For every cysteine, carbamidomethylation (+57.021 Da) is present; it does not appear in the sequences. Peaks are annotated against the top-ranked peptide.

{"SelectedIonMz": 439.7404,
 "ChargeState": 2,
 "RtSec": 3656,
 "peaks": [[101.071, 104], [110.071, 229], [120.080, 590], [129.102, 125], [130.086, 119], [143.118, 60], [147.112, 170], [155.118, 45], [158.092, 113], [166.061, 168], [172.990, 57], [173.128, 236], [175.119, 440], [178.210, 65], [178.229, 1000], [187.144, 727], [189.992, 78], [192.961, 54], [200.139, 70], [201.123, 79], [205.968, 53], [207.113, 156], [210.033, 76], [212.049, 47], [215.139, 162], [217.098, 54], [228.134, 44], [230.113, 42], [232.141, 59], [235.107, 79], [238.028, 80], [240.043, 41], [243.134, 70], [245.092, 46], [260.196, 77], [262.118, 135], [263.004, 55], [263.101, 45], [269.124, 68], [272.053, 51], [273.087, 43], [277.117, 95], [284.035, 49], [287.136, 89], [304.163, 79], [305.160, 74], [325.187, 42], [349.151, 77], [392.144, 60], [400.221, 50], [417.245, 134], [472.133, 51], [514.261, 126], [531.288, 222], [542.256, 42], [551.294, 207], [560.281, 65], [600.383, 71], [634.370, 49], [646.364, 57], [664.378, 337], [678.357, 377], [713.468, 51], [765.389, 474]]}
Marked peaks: [(175.119, "y1"), (304.163, "y2"), (417.245, "y3"), (531.288, "y4"), (678.357, "y5"), (765.389, "y6"), (201.123, "b2"), (158.092, "y1-17"), (287.136, "y2-17"), (400.221, "y3-17"), (514.261, "y4-17"), (173.128, "a2"), (349.151, "int SFN"), (120.080, "Imm-F")]
Call: LSFNIER (very strong, 99%)
Modifications: none | Calculated monoisotopic mass: 877.4658 Da | Precursor mass error: +0.5 ppm | Share of listed intensity explained: 35% | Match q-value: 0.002 | Cleavage: one end was not made by the enzyme | Order not fixed by the main ion series: none

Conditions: Source organism: Arabidopsis thaliana. Sample details: strain: Col-0; method: IP-MS, 140 min gradient, Orbitrap. Digestion was done with trypsin. Precursors were fragmented using HCD.